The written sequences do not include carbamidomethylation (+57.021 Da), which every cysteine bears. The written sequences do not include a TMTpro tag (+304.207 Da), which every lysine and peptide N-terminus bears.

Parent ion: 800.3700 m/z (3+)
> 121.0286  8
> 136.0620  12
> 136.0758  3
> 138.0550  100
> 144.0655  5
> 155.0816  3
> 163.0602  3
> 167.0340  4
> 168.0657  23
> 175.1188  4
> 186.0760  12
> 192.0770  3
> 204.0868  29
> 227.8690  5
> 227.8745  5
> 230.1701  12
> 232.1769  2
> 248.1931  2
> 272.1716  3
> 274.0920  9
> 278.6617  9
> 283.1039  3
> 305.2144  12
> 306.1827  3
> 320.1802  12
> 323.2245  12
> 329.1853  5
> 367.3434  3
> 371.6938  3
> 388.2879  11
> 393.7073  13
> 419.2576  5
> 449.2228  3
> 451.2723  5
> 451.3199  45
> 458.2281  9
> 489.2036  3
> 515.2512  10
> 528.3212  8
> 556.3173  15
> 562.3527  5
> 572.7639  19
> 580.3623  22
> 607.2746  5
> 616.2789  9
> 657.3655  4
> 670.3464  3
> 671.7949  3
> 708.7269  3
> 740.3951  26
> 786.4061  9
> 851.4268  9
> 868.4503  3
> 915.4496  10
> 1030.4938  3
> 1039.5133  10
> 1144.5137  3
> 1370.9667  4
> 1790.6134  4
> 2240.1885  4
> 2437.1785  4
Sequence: GGHTEENDSEGNQCEK, probability 0.99
Modifications: only the fixed ones; Elemental formula: C83[13C]14H153N25[15N]4O39S; Monoisotopic mass: 2398.0952 Da; Error: -2.9 ppm; Intensity explained: 48%; Precursor neutral mass: 2398.088 Da; Residues the ladder does not order: G1-G2, G11-N12
Annotated peaks:
> 121.0286  8 none
> 136.0620  12 none
> 136.0758  3 none
> 138.0550  100 none
> 144.0655  5 none
> 155.0816  3 none
> 163.0602  3 none
> 167.0340  4 none
> 168.0657  23 none
> 175.1188  4 none
> 186.0760  12 none
> 192.0770  3 none
> 204.0868  29 none
> 227.8690  5 none
> 227.8745  5 none
> 230.1701  12 none
> 232.1769  2 none
> 248.1931  2 none
> 272.1716  3 none
> 274.0920  9 none
> 278.6617  9 b3(2+)
> 283.1039  3 none
> 305.2144  12 tag ion
> 306.1827  3 none
> 320.1802  12 b4-18(2+)
> 323.2245  12 none
> 329.1853  5 b4(2+)
> 367.3434  3 none
> 371.6938  3 none
> 388.2879  11 none
> 393.7073  13 b5(2+)
> 419.2576  5 b2
> 449.2228  3 b6-18(2+)
> 451.2723  5 none
> 451.3199  45 y1
> 458.2281  9 b6(2+)
> 489.2036  3 none
> 515.2512  10 b7(2+)
> 528.3212  8 a3
> 556.3173  15 b3
> 562.3527  5 y2-18
> 572.7639  19 b8(2+)
> 580.3623  22 y2
> 607.2746  5 b9-18(2+)
> 616.2789  9 b9(2+)
> 657.3655  4 b4
> 670.3464  3 none
> 671.7949  3 b10-18(2+)
> 708.7269  3 none
> 740.3951  26 y3
> 786.4061  9 b5
> 851.4268  9 y4-17
> 868.4503  3 y4
> 915.4496  10 b6
> 1030.4938  3 none
> 1039.5133  10 y6
> 1144.5137  3 b8
> 1370.9667  4 none
> 1790.6134  4 none
> 2240.1885  4 none
> 2437.1785  4 none

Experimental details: Source organism: Mus musculus. The study asks how the cardiomyopathy-causing Actn2 p.Met228Thr missense variant affects the developing heart, using homozygous mouse embryos, which die before birth. Ventricles from wild-type and homozygous E15.5 embryos (6 per group) were compared by TMT-labelled quantitative proteomics, multiplexed in a single run. The protease here was trypsin. MS used: Q Exactive HF.